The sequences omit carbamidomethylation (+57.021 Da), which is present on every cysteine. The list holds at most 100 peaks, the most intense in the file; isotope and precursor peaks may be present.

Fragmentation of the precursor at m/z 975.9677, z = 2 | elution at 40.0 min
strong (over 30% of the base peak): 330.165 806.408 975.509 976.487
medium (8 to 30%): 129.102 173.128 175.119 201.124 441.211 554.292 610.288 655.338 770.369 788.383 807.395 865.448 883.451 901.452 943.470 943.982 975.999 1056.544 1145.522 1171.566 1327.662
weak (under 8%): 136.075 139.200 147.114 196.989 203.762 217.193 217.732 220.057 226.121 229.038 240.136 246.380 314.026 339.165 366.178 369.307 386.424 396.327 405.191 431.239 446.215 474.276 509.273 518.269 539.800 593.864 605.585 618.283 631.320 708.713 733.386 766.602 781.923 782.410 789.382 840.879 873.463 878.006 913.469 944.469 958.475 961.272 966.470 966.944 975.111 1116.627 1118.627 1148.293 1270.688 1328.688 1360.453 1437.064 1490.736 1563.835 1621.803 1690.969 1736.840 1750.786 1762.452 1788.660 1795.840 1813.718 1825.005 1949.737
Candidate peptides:
- SLEMYGVDLHPVYGENK, firm
Mods: none
Molecular formula: C87H131N21O28S
Monoisotopic mass: 1949.9193 Da
Intensity explained: 32%
Bond coverage: 10 of 16
Peak assignments:
806.408  y7
330.165  b3
201.124  b2
1327.662  y12
788.383  y7-H2O
173.128  a2
943.470  y8
610.288  y5
1171.566  y10
655.338  y12-H2O++
129.102  y1-H2O
1145.522  b10
1056.544  y9
789.382  y7-H2O M+1
1750.786  y15
1490.736  y13
944.469  y8 M+1
366.178  internal DLH
966.944  parent-H2O++
136.075  Y immonium
147.114  y1

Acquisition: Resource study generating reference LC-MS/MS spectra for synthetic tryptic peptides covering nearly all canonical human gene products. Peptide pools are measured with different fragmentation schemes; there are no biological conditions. Conditions of this sample: run type: standard. Fragmentation type: HCD. Origin: chemical peptide synthesis.